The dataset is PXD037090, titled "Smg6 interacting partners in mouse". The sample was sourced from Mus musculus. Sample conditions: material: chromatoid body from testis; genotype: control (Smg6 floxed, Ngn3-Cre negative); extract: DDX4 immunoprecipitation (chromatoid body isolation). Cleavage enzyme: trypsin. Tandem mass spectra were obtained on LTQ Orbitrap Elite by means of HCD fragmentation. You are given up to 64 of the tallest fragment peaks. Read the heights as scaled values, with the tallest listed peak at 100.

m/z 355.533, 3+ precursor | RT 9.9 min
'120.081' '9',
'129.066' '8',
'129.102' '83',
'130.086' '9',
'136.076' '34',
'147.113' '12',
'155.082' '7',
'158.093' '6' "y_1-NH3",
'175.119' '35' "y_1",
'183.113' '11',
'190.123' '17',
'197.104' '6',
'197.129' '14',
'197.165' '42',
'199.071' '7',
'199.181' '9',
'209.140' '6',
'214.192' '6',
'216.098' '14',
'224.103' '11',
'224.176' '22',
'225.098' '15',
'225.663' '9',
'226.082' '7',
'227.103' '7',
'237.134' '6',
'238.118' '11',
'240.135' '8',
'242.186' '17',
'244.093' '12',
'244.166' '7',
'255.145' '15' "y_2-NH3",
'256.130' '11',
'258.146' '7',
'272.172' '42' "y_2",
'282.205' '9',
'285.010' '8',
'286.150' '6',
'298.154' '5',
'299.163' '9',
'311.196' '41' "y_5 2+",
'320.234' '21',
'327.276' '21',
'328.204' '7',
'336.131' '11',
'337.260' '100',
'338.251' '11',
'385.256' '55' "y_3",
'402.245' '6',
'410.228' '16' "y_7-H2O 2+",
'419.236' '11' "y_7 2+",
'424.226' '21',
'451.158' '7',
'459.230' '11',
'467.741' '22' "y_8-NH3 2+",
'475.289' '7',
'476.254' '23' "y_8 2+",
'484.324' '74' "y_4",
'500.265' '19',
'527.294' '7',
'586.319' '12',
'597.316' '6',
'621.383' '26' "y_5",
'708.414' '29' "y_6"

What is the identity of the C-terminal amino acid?
Arginine, i.e. R.

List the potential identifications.
LNESHVLPR, near certain

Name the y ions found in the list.
y1, y2, y3, y4, y5, y6, y7 and y8.